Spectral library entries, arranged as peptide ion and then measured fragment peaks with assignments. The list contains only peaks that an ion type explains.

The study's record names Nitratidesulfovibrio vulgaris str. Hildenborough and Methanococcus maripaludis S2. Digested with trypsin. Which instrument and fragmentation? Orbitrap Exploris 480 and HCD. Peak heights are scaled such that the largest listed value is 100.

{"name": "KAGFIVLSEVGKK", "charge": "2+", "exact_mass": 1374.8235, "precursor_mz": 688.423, "mz": [101.108, 120.081, 129.102, 130.087, 147.113, 173.129, 183.115, 186.124, 200.140, 201.125, 257.164, 275.208, 276.137, 285.195, 318.181, 332.230, 376.235, 387.206, 389.220, 404.230, 431.299, 489.320, 517.317, 560.339, 588.856, 616.385, 624.376, 647.374, 679.419, 679.912, 729.469, 760.460, 816.491, 859.526, 927.543, 945.541, 972.611, 1044.614, 1101.627, 1119.676, 1176.701, 1229.735, 1247.739], "height": [8, 5, 100, 9, 20, 8, 4, 23, 14, 3, 5, 8, 4, 4, 5, 16, 6, 5, 5, 13, 19, 15, 17, 5, 8, 17, 16, 26, 20, 24, 12, 34, 5, 56, 4, 17, 36, 22, 12, 11, 45, 9, 44], "ion": ["a(1)", "imm(F)", "y(1)-H2O", "y(1)-NH3", "y(1)", "internal-LS-CO", "b(2)-NH3", "internal-GK", "b(2)", "internal-LS", "b(3)", "y(2)", "internal-AGF", "internal-VGK", "internal-GFI", "y(3)", "a(4)", "b(4)-NH3", "internal-AGFI", "b(4)", "y(4)", "a(5)", "b(5)", "y(5)", "y(11)(2+)", "b(6)", "y(12)(2+)", "y(6)", "prec-H2O(2+)", "prec-NH3(2+)", "b(7)", "y(7)", "b(8)", "y(8)", "b(9)-H2O", "b(9)", "y(9)", "b(10)", "b(11)", "y(10)", "y(11)", "b(12)", "y(12)"]}
How sure: high, 99%

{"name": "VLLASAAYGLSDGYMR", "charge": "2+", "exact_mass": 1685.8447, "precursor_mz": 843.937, "mz": [175.120, 185.166, 212.104, 213.161, 227.175, 230.115, 272.162, 298.213, 301.153, 306.160, 326.245, 343.202, 369.288, 397.284, 466.307, 526.247, 537.341, 555.353, 626.387, 641.273, 728.306, 841.387, 898.413, 1061.478, 1132.515, 1143.604, 1203.552, 1272.578, 1290.583, 1361.624, 1474.706, 1475.709], "height": [10, 47, 6, 87, 7, 5, 6, 9, 5, 5, 43, 5, 5, 11, 14, 52, 10, 12, 9, 11, 36, 18, 100, 98, 76, 4, 46, 5, 73, 48, 20, 21], "ion": ["y(1)", "a(2)", "internal-ASA-H2O", "b(2)", "internal-LL", "internal-ASA", "internal-LAS", "internal-LLA", "internal-ASAA", "y(2)", "b(3)", "internal-LASA", "a(4)", "b(4)", "b(5)-H2O", "y(4)", "b(6)-H2O", "b(6)", "b(7)", "y(5)", "y(6)", "y(7)", "y(8)", "y(9)", "y(10)", "b(12)-H2O", "y(11)", "y(12)-H2O", "y(12)", "y(13)", "y(14)", "y(14)+i"]}
How sure: high, 99%